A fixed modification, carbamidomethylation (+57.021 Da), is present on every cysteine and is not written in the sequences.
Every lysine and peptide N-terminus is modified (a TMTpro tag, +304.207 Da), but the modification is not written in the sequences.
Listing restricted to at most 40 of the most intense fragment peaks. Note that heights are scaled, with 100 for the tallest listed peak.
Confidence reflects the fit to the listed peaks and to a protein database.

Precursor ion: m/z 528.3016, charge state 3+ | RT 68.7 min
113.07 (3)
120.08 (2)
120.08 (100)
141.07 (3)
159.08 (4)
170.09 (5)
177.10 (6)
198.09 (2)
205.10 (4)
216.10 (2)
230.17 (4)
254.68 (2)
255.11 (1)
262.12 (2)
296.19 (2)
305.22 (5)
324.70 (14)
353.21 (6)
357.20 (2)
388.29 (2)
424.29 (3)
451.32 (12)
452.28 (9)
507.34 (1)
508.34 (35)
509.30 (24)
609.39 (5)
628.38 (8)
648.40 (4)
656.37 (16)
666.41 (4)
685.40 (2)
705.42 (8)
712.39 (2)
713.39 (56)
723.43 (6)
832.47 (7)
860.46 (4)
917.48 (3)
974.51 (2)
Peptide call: FGFGFGGTGK
Confidence: 99%
Also possible: nothing close
Elemental formula: C63[13C]14H113N13[15N]4O18
Calculated mass: 1581.8801 Da
Error: +1.8 ppm
Bonds covered: 9 of 9
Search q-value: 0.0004
Protein match: ATP-dependent RNA helicase DDX1 (DDX1, Q92499)
Precursor neutral mass: 1581.883 Da
Fragment ions:
113.07 (3) <?>
120.08 (2) <?>
120.08 (100) <F immonium>
141.07 (3) <int GT-H2O>
159.08 (4) <int GT>
170.09 (5) <?>
177.10 (6) <int GF-CO>
198.09 (2) <int GGT-H2O>
205.10 (4) <int GF>
216.10 (2) <int GGT>
230.17 (4) <?>
254.68 (2) <y2++>
255.11 (1) <?>
262.12 (2) <int GFG>
296.19 (2) <y3-H2O++>
305.22 (5) <intact tag>
324.70 (14) <y4-H2O++>
353.21 (6) <y5-H2O++>
357.20 (2) <?>
388.29 (2) <?>
424.29 (3) <a1+>
451.32 (12) <y1+>
452.28 (9) <b1+>
507.34 (1) <?>
508.34 (35) <y2+>
509.30 (24) <b2+>
609.39 (5) <y3+>
628.38 (8) <a3+>
648.40 (4) <y4-H2O+>
656.37 (16) <b3+>
666.41 (4) <y4+>
685.40 (2) <a4+>
705.42 (8) <y5-H2O+>
712.39 (2) <?>
713.39 (56) <b4+>
723.43 (6) <y5+>
832.47 (7) <a5+>
860.46 (4) <b5+>
917.48 (3) <b6+>
974.51 (2) <b7+>

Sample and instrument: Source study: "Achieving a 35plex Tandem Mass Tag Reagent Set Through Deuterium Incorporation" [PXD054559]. The biological source of the sample is Homo sapiens. Experimental condition: material: cells. The protease here was trypsin. MS/MS fragmentation: HCD.